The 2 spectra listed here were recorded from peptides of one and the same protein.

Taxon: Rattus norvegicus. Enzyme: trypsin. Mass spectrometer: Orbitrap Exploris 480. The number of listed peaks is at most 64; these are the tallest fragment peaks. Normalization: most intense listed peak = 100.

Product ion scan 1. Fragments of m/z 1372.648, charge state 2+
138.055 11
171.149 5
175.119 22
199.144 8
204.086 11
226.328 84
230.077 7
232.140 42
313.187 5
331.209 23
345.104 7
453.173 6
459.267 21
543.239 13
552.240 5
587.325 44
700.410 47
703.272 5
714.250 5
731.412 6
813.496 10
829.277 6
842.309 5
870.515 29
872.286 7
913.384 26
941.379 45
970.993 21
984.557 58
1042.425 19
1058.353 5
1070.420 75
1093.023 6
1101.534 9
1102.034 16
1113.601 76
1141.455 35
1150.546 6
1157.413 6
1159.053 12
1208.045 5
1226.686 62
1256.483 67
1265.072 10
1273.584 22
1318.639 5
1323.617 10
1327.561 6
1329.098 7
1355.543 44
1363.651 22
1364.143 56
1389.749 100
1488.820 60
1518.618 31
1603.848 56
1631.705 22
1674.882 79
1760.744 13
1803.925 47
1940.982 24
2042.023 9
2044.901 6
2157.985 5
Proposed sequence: VVNDDC(+57.02)THEADVYIENGIIQQVGR
Conf.: near certain, 99%
Assignments: 171.149 (a2), 175.119 (y1), 199.144 (b2), 230.077 (int. ND), 232.140 (y2), 313.187 (b3), 331.209 (y3), 345.104 (int. NDD), 453.173 (int. HEAD), 459.267 (y4), 543.239 (b5), 587.325 (y5), 700.410 (y6), 703.272 (b6), 813.496 (y7), 870.515 (y8), 913.384 (a8), 941.379 (b8), 970.993 (y17²⁺), 984.557 (y9), 1042.425 (a9), 1070.420 (b9), 1093.023 (y19-NH3²⁺), 1101.534 (y19²⁺), 1102.034 (y19²⁺ 13C), 1113.601 (y10), 1141.455 (b10), 1159.053 (y20²⁺), 1208.045 (y21-NH3²⁺), 1226.686 (y11), 1256.483 (b11), 1265.072 (y22-NH3²⁺), 1273.584 (y22²⁺), 1327.561 (a12), 1355.543 (b12), 1363.651 (p-H2O²⁺), 1364.143 (p-NH3²⁺), 1389.749 (y12), 1488.820 (y13), 1518.618 (b13), 1603.848 (y14), 1631.705 (b14), 1674.882 (y15), 1760.744 (b15), 1803.925 (y16), 1940.982 (y17), 2042.023 (y18), 2044.901 (b18), 2157.985 (b19)

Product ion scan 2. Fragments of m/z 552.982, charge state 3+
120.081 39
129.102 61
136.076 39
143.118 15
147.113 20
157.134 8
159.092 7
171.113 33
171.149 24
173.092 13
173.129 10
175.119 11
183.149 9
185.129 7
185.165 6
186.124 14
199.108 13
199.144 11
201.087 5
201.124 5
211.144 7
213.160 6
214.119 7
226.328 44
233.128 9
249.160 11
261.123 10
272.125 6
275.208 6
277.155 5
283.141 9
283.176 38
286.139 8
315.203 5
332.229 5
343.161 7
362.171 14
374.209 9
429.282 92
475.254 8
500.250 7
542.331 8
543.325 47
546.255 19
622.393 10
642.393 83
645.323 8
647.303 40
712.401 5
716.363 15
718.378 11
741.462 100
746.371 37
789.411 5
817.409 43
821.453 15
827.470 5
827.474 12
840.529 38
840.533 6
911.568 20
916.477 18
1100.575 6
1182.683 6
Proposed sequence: TPYLGDVAVVVNPGKK
Conf.: near certain, 98%
Assignments: 129.102 (y1-H2O), 136.076 (immonium Y), 147.113 (y1), 171.113 (a2), 171.149 (int. VV-CO), 186.124 (int. GK), 199.108 (b2), 199.144 (int. VV), 214.119 (int. VN), 233.128 (int. PY-CO), 249.160 (int. YL-CO), 261.123 (int. PY), 272.125 (int. GDV), 275.208 (y2), 277.155 (int. YL), 283.176 (int. PGK), 286.139 (int. LGD), 315.203 (y3-NH3), 332.229 (y3), 343.161 (int. GDVA), 362.171 (b3), 374.209 (int. PYL), 429.282 (y4), 475.254 (b4), 543.325 (y5), 546.255 (int. PYLGD), 642.393 (y6), 645.323 (int. PYLGDV), 647.303 (b6), 718.378 (a7), 741.462 (y7), 746.371 (b7), 789.411 (a8), 817.409 (b8), 840.529 (y8), 911.568 (y9), 916.477 (b9), 1182.683 (y12)

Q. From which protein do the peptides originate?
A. Dihydropyrimidinase-related protein 5 (Dpysl5, Q9JHU0).

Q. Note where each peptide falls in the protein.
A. VVNDDCTHEADVYIENGIIQQVGR (17-40), TPYLGDVAVVVNPGKK (490-505).

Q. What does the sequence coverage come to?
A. Sequence coverage is 7% (40 of 564 residues).